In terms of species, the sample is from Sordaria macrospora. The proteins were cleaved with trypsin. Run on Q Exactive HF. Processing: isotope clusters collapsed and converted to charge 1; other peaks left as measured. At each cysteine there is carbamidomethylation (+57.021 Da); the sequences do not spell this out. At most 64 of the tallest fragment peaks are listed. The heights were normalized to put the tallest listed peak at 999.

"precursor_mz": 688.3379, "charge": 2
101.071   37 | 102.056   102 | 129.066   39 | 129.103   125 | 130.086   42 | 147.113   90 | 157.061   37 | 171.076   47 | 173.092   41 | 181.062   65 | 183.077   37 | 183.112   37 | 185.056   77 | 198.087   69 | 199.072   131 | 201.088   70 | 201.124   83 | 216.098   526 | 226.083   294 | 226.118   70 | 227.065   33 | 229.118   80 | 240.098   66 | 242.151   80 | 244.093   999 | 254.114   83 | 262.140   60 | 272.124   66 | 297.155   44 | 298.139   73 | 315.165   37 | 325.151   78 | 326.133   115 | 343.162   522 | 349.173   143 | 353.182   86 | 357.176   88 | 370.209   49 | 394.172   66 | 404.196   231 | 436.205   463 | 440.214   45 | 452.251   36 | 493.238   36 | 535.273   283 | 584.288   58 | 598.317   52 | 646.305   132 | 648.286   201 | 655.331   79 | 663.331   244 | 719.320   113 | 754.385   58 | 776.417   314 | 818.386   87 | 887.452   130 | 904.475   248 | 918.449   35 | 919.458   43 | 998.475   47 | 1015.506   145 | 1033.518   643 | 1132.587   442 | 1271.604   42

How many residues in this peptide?
It has 12 residues.

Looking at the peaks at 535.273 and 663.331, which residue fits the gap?
The difference is 128.058, which corresponds to glutamine (Q), residue mass 128.059.

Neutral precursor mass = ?
Computed: 1374.661 Da. Method: (m/z − 1.00728) × 2.

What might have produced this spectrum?
NEVEQLQVSSDK
Probability correct: 99%

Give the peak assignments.
147.113 is y1, 262.140 is y2, 349.173 is y3, 436.205 is y4, 535.273 is y5, 663.331 is y6, 776.417 is y7, 904.475 is y8, 1033.518 is y9, 1132.587 is y10, 244.093 is b2, 343.162 is b3, 129.103 is y1-H2O, 130.086 is y1-NH3, 646.305 is y6-NH3, 887.452 is y8-NH3, 1015.506 is y9-H2O, 226.083 is b2-H2O, 227.065 is b2-NH3, 325.151 is b3-H2O, 326.133 is b3-NH3, 216.098 is a2, 315.165 is a3, 201.124 is internal EV-CO, 229.118 is internal EV, 242.151 is internal QL, 357.176 is internal VEQ, 370.209 is internal QLQ, 101.071 is imm Q, 102.056 is imm E